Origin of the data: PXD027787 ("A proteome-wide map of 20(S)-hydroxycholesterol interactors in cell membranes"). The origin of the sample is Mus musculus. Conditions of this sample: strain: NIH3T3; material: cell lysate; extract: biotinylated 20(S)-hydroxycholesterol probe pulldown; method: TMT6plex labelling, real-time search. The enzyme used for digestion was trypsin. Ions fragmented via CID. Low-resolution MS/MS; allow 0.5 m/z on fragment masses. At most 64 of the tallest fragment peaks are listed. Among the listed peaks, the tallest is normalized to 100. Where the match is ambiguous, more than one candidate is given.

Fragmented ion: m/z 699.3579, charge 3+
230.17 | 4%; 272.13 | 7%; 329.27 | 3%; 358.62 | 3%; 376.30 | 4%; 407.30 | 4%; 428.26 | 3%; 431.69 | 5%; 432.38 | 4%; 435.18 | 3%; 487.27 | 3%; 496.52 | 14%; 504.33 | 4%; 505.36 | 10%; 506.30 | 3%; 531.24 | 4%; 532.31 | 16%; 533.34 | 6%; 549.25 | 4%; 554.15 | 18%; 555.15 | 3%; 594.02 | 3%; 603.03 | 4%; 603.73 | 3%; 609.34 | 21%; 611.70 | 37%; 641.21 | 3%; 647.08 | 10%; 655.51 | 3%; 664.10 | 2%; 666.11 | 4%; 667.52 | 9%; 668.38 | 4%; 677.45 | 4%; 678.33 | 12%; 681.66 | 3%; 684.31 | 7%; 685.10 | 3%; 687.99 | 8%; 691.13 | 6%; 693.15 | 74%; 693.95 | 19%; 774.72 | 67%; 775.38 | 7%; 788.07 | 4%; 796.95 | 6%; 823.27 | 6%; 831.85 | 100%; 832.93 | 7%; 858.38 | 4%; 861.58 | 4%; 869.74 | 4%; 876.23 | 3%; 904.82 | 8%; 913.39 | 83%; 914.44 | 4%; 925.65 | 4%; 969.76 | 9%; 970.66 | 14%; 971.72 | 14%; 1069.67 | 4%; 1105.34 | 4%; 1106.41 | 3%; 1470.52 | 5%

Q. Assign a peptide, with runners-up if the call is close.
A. TGLYNYYDDEK[+229.1629]EK[+229.1629]
Estimated probability: 0.99
Also possible: none

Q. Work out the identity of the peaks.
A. 272.13 is b(3) | 376.30 is y(1) | 435.18 is b(4) | 496.52 is y(4)++ | 505.36 is y(2) | 506.30 is y(2) isotope | 531.24 is b(5)-H2O | 532.31 is b(5)-NH3 | 533.34 is b(5)-NH3 isotope | 549.25 is b(5) | 554.15 is y(5)++ | 611.70 is y(6)++ | 647.08 is y(11)+++ | 693.15 is y(7)++ | 774.72 is y(8)++ | 831.85 is y(9)++ | 858.38 is b(7)-NH3 | 913.39 is y(10)++ | 969.76 is y(11)++ | 1105.34 is b(9) | 1106.41 is b(9) isotope

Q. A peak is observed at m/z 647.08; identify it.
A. That's y(11)+++ at m/z 647.08, in other words the last 11 residues (LYNYYDDEKEK), charge 3+.

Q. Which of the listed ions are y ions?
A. y1, y2, y4, y5, y6, y7, y8, y9, y10 and y11.

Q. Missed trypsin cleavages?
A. Yes; the enzyme missed 1, after K11.

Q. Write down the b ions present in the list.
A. b3, b4, b5 and b9.